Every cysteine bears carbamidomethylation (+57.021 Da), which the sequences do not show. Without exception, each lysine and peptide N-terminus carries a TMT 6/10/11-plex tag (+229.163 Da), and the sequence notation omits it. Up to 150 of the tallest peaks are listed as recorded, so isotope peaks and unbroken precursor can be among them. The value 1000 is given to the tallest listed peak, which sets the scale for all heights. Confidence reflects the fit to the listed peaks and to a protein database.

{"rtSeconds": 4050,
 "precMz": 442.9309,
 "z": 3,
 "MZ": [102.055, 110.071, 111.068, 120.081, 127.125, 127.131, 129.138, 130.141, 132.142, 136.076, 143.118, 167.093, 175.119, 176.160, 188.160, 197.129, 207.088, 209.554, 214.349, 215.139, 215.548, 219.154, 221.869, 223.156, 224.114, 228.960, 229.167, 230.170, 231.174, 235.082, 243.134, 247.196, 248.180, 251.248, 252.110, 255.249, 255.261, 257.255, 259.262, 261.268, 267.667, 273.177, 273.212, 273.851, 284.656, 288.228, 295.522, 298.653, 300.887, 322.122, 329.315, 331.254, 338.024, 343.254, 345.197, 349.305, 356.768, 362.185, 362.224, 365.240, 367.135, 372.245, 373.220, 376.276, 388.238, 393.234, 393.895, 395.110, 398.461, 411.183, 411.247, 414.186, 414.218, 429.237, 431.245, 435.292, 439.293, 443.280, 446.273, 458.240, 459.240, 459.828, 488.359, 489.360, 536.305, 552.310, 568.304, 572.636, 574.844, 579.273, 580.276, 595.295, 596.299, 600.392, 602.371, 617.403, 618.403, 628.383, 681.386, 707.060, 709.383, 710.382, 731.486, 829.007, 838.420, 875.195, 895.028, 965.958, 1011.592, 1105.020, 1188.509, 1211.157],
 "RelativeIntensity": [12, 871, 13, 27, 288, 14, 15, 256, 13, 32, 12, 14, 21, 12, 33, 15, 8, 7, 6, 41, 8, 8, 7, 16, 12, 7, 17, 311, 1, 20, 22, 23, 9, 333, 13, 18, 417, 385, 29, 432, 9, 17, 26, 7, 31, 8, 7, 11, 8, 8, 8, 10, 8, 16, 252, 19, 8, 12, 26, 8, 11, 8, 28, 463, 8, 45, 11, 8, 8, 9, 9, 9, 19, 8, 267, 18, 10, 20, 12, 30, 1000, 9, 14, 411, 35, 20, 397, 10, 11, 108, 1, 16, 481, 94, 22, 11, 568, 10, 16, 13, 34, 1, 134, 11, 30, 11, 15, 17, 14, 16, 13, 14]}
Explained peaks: 102.055 imm. E | 110.071 imm. H | 127.125 tag reporter | 127.131 tag reporter | 129.138 tag reporter | 130.141 tag reporter | 215.139 int LE-CO | 224.114 int NH-CO | 230.170 intact tag | 231.174 intact tag iso1 | 243.134 int LE | 252.110 int NH | 298.653 b3²⁺ | 345.197 b1 | 376.276 y1 | 431.245 a2 | 459.240 b2 | 489.360 y2 | 568.304 a3 | 579.273 b3-NH3 | 580.276 b3-NH3 iso1 | 596.299 b3 | 600.392 y3-H2O | 618.403 y3 | 681.386 a4 | 709.383 b4 | 710.382 b4 iso1 | 731.486 y4 | 838.420 b5
Assignment: DNHLEIK (near certain)
Monoisotopic mass: 1325.7709 Da; Error: -0.0 ppm; Matched intensity: 69%; Protein: LKD-rich protein-1 (A0A0K0YB29); Protein positions: 37-43; Species: Mytilus galloprovincialis; Precursor neutral mass: 1325.771 Da; Residues whose order the peaks leave open: none

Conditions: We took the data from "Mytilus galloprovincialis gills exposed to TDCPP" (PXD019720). The biological material was derived from Mytilus galloprovincialis. Sample conditions: run type: fraction series; material: gills; mixed conditions: control, solvent control (acetone) and TDCPP 10 µg/L at 7 and 28 days; extract: high pH reversed-phase peptide fraction; fraction: fraction 3. The sample was digested using trypsin. The measurements were made on LTQ Orbitrap Elite.